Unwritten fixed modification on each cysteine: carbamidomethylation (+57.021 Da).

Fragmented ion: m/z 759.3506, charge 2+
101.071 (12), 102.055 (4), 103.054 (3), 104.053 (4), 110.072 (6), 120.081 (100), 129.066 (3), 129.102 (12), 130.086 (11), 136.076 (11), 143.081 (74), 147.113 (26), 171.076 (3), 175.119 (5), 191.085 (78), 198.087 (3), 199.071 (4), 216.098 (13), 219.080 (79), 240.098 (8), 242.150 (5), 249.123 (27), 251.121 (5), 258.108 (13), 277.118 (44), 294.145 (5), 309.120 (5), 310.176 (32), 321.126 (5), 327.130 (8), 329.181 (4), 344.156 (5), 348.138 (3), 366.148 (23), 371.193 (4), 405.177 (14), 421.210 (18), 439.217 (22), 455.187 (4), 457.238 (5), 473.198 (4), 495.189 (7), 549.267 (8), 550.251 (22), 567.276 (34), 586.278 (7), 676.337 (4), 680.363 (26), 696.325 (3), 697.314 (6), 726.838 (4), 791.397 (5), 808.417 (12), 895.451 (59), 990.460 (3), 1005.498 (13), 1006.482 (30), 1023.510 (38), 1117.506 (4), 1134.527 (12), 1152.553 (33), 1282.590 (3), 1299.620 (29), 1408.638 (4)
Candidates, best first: {"SMFEQSQIQEYK": "99%"}
Modifications: none
Bond coverage: 10 of 11
Measured neutral mass: 1516.687 Da
Termini: one end was not made by the enzyme
Interpreted peaks:
- 101.07: Imm-Q
- 102.06: Imm-E
- 104.05: Imm-M
- 120.08: Imm-F
- 129.10: y1-H2O
- 130.09: y1-NH3
- 136.08: Imm-Y
- 147.11: y1
- 191.09: a2
- 198.09: int. QS-H2O
- 216.10: int. QS
- 219.08: b2
- 240.10: int. EQ-H2O
- 242.15: int. QI
- 249.12: int. FE-CO
- 258.11: int. EQ
- 277.12: int. FE
- 310.18: y2
- 329.18: int. SQI
- 344.16: int. QSQ
- 348.14: b3-H2O
- 366.15: b3
- 371.19: int. IQE
- 405.18: int. FEQ
- 421.21: y3-H2O
- 439.22: y3
- 457.24: int. QSQI
- 473.20: int. EQSQ
- 495.19: b4
- 549.27: y4-H2O
- 550.25: y4-NH3
- 567.28: y4
- 680.36: y5
- 791.40: y6-NH3
- 808.42: y6
- 895.45: y7
- 1005.50: y8-H2O
- 1006.48: y8-NH3
- 1023.51: y8
- 1152.55: y9
- 1282.59: y10-NH3
- 1299.62: y10

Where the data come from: The origin of the sample is Danio rerio. Experimental condition: material: larval heads. Digestion protease: trypsin. The mass spectrometer used for acquisition was Q Exactive. Where isotope peaks gave a fragment's charge, it was converted to its singly charged m/z.